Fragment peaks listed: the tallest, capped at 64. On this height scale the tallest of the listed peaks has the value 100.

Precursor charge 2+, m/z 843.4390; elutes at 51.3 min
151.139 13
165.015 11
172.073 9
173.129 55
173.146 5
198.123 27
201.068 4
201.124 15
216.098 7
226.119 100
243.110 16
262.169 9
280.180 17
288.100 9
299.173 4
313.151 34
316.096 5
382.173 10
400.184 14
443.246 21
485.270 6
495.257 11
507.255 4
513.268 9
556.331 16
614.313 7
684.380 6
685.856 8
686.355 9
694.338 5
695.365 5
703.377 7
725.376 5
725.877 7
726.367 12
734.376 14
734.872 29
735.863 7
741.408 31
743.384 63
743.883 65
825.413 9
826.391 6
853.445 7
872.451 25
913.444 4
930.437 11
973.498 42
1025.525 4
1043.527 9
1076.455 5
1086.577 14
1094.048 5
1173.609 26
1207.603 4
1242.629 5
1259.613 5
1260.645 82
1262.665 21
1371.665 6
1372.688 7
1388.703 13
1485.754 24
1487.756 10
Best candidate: TVPQSSLTMGQLYEK[Label:2H(4)]
Reliability: very high, 99%
Mods: a SILAC label on K15
Elemental formula: C73H116[2H]4N18O25S
Theoretical neutral mass: 1684.8644 Da
Cleavages seen: 13 of 14
Protein match: Gamma-aminobutyric acid receptor-associated protein-like 2 (GABARAPL2, P60520)
Protein positions: 83-97
Precursor neutral mass: 1684.863 Da
Order not shown by the fragments: T1-V2
Peak identities:
151.139 13 y1
165.015 11 none
172.073 9 none
173.129 55 a2
173.146 5 none
198.123 27 internal PQ-CO
201.068 4 none
201.124 15 b2
216.098 7 internal QS
226.119 100 internal PQ
243.110 16 none
262.169 9 y2-H2O
280.180 17 y2
288.100 9 none
299.173 4 internal GQL
313.151 34 internal PQS
316.096 5 none
382.173 10 none
400.184 14 internal PQSS
443.246 21 y3
485.270 6 a5
495.257 11 b5-H2O
507.255 4 none
513.268 9 b5
556.331 16 y4
614.313 7 internal PQSSLT
684.380 6 y5
685.856 8 y12-H2O^2
686.355 9 y12-H2O^2+i
694.338 5 none
695.365 5 b7-H2O
703.377 7 none
725.376 5 none
725.877 7 none
726.367 12 none
734.376 14 y13-H2O^2
734.872 29 y13-NH3^2
735.863 7 none
741.408 31 y6
743.384 63 y13^2
743.883 65 y13^2+i
825.413 9 none
826.391 6 none
853.445 7 none
872.451 25 y7
913.444 4 none
930.437 11 none
973.498 42 y8
1025.525 4 none
1043.527 9 none
1076.455 5 none
1086.577 14 y9
1094.048 5 none
1173.609 26 y10
1207.603 4 none
1242.629 5 y11-H2O
1259.613 5 none
1260.645 82 y11
1262.665 21 none
1371.665 6 y12-NH3
1372.688 7 none
1388.703 13 y12
1485.754 24 y13
1487.756 10 none

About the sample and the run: Origin (species): Homo sapiens. The sample: strain: HAP1; material: cells; dose: 5 µM; time: 4 hours; extract: diGly (ubiquitin remnant) peptide enrichment. Enzyme: trypsin. Spectra were acquired by HCD fragmentation; the instrument was Q Exactive Plus.